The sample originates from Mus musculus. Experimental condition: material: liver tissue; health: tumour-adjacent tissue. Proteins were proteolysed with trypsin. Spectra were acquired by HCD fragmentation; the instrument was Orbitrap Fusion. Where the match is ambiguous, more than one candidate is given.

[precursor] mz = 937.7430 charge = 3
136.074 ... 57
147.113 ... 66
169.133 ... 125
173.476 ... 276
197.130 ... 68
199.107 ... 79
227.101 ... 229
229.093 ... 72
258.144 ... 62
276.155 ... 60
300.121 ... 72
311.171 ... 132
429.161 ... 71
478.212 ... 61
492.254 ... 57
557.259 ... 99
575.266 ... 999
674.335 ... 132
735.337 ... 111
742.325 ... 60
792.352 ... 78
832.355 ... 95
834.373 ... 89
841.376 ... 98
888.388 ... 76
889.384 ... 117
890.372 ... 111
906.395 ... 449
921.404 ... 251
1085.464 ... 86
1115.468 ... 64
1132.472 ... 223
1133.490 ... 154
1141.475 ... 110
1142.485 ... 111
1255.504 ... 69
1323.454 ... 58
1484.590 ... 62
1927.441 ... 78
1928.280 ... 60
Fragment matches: y(1) (147.113), y(2) (276.155), y(4) (478.212), y(5) (575.266), y(6) (674.335), y(7) (834.373), y(8) (921.404), y(10) (1141.475), y(11) (1255.504), b(5) (735.337), b(6) (792.352), b(7) (906.395), b(9) (1132.472), y(2)-H2O (258.144), y(5)-H2O (557.259), b(7)-H2O (888.388), b(7)-NH3 (889.384), b(9)-NH3 (1115.468), int PV-CO (169.133), int PV (197.130), int PE-CO (199.107), int PE (227.101), int NN (229.093), int PSD (300.121), int PVN (311.171), int PSDE (429.161), Y immonium (136.074), y(10) iso1 (1142.485)
Assignment: K(+114.04)FTDEGNPEPVNNNGYSC(+57.02)VPSDEK [0.99]
Modified residues: a diglycine remnant of ubiquitin on K1 and carbamidomethylation on C18
Calculated mass: 2810.2090 Da
Intensity explained: 78%
Bonds covered: 13 of 23
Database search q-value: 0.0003
From protein: Solute carrier organic anion transporter family member 1B2 (Slco1b2, Q9JJL3)
Location: 660-683
Species: Mus musculus
Precursor neutral mass: 2810.207 Da
Residues whose order the peaks leave open: K1-E5, P8-E9, P10-N13, G15-Y16, S21-D22